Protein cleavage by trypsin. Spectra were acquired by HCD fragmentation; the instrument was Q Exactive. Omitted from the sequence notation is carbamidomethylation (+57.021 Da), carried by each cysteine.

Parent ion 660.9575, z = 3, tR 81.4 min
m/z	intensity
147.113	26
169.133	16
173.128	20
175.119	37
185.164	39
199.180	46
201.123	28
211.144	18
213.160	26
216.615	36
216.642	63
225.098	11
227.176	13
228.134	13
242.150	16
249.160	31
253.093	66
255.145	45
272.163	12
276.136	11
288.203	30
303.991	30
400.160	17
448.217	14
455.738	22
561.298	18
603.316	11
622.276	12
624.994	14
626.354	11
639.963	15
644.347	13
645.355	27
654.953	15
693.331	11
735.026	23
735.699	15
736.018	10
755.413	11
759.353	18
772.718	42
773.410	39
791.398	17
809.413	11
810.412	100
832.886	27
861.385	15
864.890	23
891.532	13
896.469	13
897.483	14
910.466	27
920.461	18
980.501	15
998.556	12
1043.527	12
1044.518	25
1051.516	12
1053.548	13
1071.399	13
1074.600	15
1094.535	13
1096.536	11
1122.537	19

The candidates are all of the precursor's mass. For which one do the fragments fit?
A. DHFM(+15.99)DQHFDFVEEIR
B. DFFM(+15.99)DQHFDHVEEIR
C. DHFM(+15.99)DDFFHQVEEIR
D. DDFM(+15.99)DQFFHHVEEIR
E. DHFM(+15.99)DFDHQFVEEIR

The peptide is DHFM(+15.99)DDFFHQVEEIR (C). Match counts for b and y ions: 6 for A, 4 for B, 10 for C, 3 for D and 6 for E.

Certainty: 99%
Matched peaks: 175.119 y1, 288.203 y2, 645.355 y5, 773.410 y6, 910.466 y7, 455.738 y7++, 864.890 y13++, 253.093 b2, 400.160 b3, 1071.399 b8, 755.413 y6-H2O, 832.886 y13-CH4SO++, 225.098 a2, 654.953 parent-H2O+++